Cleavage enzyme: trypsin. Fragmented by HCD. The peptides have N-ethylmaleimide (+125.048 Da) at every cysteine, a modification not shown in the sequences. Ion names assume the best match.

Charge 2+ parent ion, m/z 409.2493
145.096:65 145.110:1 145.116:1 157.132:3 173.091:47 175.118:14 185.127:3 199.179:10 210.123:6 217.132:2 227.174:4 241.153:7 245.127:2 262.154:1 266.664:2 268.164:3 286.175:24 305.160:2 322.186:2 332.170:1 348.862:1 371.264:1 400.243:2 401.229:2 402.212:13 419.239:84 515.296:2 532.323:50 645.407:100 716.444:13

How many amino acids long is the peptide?
It has 7 residues.

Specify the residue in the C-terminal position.
Arginine (R)

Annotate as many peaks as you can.
y5 645.407
y3 419.239
a2 145.096
y4 532.323
b2 173.091
b3 286.175
y1 175.118
y6 716.444
y3-NH3 402.212
internal LL-CO 199.179
internal LL 227.174
internal AL-CO 157.132
b3-H2O 268.164
internal AL 185.127
y2-NH3 305.160
internal PF-CO 217.132
y4-NH3 515.296
internal PF 245.127
y3-H2O 401.229
y2 322.186
y4^2 266.664
parent-H2O^2 400.243

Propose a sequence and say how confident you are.
TALLPFR
How sure: firm, 99%

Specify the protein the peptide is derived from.
RHTO0S06e05512g1_1 (RHTO0S_06e05512g, A0A061AX04, Rhodotorula toruloides), residues 258 to 264 (not unique: other genes encoding it, 3).